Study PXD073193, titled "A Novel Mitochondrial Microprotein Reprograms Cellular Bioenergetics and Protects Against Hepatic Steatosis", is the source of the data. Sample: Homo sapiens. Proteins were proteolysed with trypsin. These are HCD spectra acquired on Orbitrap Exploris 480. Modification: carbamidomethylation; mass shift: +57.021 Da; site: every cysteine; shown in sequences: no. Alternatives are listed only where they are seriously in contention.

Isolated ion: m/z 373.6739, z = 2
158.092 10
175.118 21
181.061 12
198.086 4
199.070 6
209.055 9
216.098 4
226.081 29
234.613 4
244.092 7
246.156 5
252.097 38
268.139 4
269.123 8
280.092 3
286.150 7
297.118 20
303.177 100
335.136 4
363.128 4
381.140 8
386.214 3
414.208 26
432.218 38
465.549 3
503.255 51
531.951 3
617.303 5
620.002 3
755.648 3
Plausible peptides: {"ENAEGAR": "confident"}
Monoisotopic mass: 745.3355 Da
Mass error: -3.0 ppm
Backbone bonds with an ion: 6 of 6
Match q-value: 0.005
From protein: Stress-70 protein, mitochondrial (HSPA9, P38646)
Position in protein: 79-85
Peaks accounted for: y1 (175.12), y2 (246.16), y3 (303.18), y4 (432.22), y5 (503.26), y6 (617.30), b2 (244.09), y1-NH3 (158.09), y3-NH3 (286.15), y4-H2O (414.21), b2-H2O (226.08), b3-H2O (297.12), a2 (216.10)